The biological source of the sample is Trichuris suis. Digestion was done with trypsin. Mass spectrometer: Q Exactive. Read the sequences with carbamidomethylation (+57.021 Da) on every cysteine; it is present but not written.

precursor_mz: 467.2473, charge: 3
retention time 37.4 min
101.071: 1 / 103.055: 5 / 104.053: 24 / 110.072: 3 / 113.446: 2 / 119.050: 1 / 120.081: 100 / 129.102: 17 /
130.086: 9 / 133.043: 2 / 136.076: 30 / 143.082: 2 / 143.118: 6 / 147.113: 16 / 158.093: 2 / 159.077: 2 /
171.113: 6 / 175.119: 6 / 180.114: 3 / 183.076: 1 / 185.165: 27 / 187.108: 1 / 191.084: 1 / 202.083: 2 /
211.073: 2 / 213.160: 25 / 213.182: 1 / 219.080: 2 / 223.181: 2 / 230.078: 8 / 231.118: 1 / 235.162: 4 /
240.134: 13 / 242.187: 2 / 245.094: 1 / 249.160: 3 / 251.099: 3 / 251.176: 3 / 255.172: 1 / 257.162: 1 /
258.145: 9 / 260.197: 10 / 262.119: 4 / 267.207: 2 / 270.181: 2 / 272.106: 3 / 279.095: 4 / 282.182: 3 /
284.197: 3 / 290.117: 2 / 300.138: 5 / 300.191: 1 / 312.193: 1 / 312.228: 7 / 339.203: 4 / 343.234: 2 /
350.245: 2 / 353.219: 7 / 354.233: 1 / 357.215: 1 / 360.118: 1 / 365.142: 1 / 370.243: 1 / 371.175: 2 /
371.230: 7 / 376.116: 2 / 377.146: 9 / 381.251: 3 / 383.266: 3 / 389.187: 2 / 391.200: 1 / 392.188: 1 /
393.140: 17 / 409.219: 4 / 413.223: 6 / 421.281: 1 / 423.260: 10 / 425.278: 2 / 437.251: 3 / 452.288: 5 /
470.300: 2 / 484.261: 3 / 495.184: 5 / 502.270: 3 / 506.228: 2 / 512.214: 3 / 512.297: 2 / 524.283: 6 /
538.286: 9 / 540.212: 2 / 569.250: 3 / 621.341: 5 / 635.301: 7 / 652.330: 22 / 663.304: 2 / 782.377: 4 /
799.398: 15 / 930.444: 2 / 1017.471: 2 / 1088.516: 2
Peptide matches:
#1 VLVASMFNDYLK (confident, 99%)
Modifications: none
Chemical formula: C65H102N14O18S
Theoretical neutral mass: 1398.7217 Da
Mass error: -1.2 ppm
Taxon: Trichuris suis
Measured neutral mass: 1398.720 Da
Stretches of unproven order: V1-L2
Labelled peaks: 120.081 imm F, 136.076 imm Y, 185.165 a_2, 213.160 b_2, 104.053 imm M, 652.330 y_5, 129.102 y_1-H2O, 393.140 internal NDY, 147.113 y_1, 799.398 y_6, 240.134 internal VAS-H2O, 423.260 y_3, 260.197 y_2, 377.146 internal FND, 258.145 internal VAS, 538.286 y_4, 130.086 y_1-NH3, 230.078 internal ND, 371.230 internal LVAS, 635.301 y_5-NH3, 312.228 b_3, 171.113 internal VA, 143.118 internal VA-CO, 452.288 b_5-H2O, 782.377 y_6-NH3, 262.119 internal FN, 279.095 internal DY, 284.197 internal LVA, 272.106 internal ASM-H2O, 383.266 b_4, 389.187 internal VASM, 1088.516 y_9, 1017.471 y_8, 540.212 internal FNDY, 506.228 internal NDYL, 219.080 internal SM, 242.187 y_2-H2O, 202.083 internal ND-CO, 159.077 internal AS, 930.444 y_7, 470.300 b_5, 290.117 internal ASM, 191.084 internal SM-CO, 391.200 y_6-H2O²⁺